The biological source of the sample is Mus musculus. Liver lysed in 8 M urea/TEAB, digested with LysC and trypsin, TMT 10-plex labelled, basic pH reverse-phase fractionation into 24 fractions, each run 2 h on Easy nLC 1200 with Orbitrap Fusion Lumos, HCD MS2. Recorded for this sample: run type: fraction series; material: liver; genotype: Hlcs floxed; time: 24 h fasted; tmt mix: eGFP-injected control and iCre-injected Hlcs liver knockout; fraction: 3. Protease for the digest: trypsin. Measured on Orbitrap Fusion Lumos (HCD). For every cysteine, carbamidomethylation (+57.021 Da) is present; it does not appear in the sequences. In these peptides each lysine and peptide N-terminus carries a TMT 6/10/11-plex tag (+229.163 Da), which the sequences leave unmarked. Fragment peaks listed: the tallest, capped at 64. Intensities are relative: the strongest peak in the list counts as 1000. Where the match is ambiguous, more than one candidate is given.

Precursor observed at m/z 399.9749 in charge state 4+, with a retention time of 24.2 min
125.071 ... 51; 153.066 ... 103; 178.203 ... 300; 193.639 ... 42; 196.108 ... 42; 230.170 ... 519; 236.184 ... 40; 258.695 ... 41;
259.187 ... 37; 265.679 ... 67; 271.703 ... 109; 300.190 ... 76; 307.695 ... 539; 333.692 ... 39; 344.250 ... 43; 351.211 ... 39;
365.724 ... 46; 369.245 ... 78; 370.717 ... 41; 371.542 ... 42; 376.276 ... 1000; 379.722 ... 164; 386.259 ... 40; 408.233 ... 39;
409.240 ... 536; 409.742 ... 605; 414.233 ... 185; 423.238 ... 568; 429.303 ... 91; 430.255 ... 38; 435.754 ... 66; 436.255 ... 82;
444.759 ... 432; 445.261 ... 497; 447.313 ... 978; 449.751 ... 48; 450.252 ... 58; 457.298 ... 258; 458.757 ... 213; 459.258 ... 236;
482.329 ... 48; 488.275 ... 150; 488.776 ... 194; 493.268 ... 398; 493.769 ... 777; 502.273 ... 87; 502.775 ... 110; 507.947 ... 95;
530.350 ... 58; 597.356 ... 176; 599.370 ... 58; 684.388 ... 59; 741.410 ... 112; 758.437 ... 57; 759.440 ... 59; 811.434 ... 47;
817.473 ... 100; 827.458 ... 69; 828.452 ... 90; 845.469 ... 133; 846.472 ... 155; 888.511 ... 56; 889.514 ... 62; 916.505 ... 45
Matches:
#1 RLDSGSASM[+15.9949]AK | 99%
Chemical formula: C60[13C]8H119N17[15N]2O22S
Precursor mass error: -0.1 ppm
Intensity explained: 54%
Cleavages seen: 9 of 10
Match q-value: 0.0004
Order not fixed by the main ion series: L2-D3
Peak assignments: 376.276 = y_1, 447.313 = y_2, 193.639 = b_1++, 307.695 = b_3++, 351.211 = b_4++, 758.437 = b_5, 379.722 = b_5++, 845.469 = b_6, 423.238 = b_6++, 916.505 = b_7, 458.757 = b_7++, 502.273 = b_8++, 429.303 = y_2-H2O, 530.350 = y_3-CH4SO, 482.329 = b_2-NH3, 597.356 = b_3-NH3, 684.388 = b_4-NH3, 741.410 = b_5-NH3, 370.717 = b_5-H2O++, 827.458 = b_6-H2O, 414.233 = b_6-H2O++, 449.751 = b_7-H2O++, 493.268 = b_8-H2O++, 817.473 = a_6, 888.511 = a_7, 230.170 = tag ion, 459.258 = b_7++ 13C, 502.775 = b_8++ 13C, 889.514 = a_7 13C